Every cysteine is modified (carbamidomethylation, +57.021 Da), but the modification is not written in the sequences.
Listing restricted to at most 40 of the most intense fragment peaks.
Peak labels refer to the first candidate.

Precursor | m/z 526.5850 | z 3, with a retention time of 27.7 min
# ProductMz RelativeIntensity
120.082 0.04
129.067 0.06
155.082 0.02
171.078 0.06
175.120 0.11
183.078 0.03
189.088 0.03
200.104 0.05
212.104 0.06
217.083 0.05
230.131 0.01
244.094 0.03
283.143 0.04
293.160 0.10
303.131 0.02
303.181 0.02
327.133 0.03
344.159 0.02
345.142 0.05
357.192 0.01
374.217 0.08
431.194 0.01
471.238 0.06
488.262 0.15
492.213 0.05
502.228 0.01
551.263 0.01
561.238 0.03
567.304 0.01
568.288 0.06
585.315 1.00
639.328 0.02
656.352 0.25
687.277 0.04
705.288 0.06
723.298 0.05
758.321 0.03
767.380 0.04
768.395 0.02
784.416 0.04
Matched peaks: {"y1 +R": 175.12, "y2 +Q": 303.18, "y3 +A": 374.22, "y4 +N": 488.26, "y5 +P": 585.32, "y5++": 293.16, "y6 +A": 656.35, "y7 +Q": 784.42, "b2 +TD": 217.08, "b3 +Q": 345.14, "b4 +F": 492.21, "b7 +SSG": 723.30, "y3-NH3": 357.19, "y4-NH3": 471.24, "y5-NH3": 568.29, "y6-NH3": 639.33, "y7-NH3": 767.38, "b3-H2O": 327.13, "b5-H2O": 561.24, "b7-H2O": 705.29, "a2": 189.09, "int. GA": 129.07, "int. AQ": 200.10, "int. PN": 212.10, "int. DQ": 244.09, "int. APN": 283.14, "int. SSGA": 303.13, "int. SGAQ": 344.16, "imm(F)": 120.08}
Putative peptide: TDQFSSGAQAPNAQR (99%)
Modified residues: none
Mass error: +6.4 ppm
Share of listed intensity explained: 91%
Protein's organism: Homo sapiens
Residues whose order the peaks leave open: T1-D2, S5-G7

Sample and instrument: The sample comes from Homo sapiens. The technique used to fragment the peptides was HCD.